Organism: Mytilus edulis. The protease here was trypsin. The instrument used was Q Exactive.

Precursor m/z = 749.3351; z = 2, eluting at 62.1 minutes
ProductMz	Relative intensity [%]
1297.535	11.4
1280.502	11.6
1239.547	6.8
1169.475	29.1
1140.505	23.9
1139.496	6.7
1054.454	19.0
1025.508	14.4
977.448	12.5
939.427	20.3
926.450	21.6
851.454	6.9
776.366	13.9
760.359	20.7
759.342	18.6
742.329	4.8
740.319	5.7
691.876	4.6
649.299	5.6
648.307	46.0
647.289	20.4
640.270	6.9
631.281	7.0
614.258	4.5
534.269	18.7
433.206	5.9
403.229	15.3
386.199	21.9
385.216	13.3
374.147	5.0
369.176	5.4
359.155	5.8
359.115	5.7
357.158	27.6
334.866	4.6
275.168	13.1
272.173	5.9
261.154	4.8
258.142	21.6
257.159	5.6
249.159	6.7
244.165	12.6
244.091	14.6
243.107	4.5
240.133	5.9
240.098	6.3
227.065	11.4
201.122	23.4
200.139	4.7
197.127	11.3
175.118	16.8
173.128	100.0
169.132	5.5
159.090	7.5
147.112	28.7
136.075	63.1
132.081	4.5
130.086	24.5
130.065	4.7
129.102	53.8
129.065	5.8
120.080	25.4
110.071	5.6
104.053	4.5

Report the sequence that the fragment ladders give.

The precursor appears at m/z 749.3351 with charge 2+; its neutral mass is 1496.656 Da.

The y-ion series, read from the C-terminus, with a start of 19.018 (water plus a proton):
y1 147.112: +128.094 = K
y2 275.168: +128.056 = Q
y3 403.229: +128.061 = Q
y4 534.269: +131.040 = M
y5 648.307: +114.038 = N
y6 776.366: +128.059 = Q
y7 939.427: +163.061 = Y
y8 1054.454: +115.027 = D
y9 1169.475: +115.021 = D
y10 1297.535: +128.060 = Q
MH+ minus the last y ion: 200.13 = a gap (could be L/I + S, or T + V, in either order)

Partial sequence: <gap 200.13>QDDYQNMQQK.

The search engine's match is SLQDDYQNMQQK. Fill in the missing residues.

200.13: SL, 200.116 by calculation
Calculated mass 1496.657 Da; observed 1496.656 Da.

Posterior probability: 0.99
Explained peaks: imm(M) 104.053, y1-H2O+ 129.102, y1-NH3+ 130.086, imm(Y) 136.075, y1+ 147.112, a2+ 173.128, b2+ 201.122, internal-QN 243.107, internal-QD 244.091, y2-H2O+ 257.159, y2-NH3+ 258.142, y2+ 275.168, internal-QDD 359.115, internal-QNM 374.147, y3-H2O+ 385.216, y3-NH3+ 386.199, y3+ 403.229, y4+ 534.269, y5-NH3+ 631.281, y10-H2O++ 640.270, y5+ 648.307, precursor-H2O++ 740.319, y6-NH3+ 759.342, y6+ 776.366, y7+ 939.427, y8+ 1054.454, y9+ 1169.475, y10-NH3+ 1280.502, y10+ 1297.535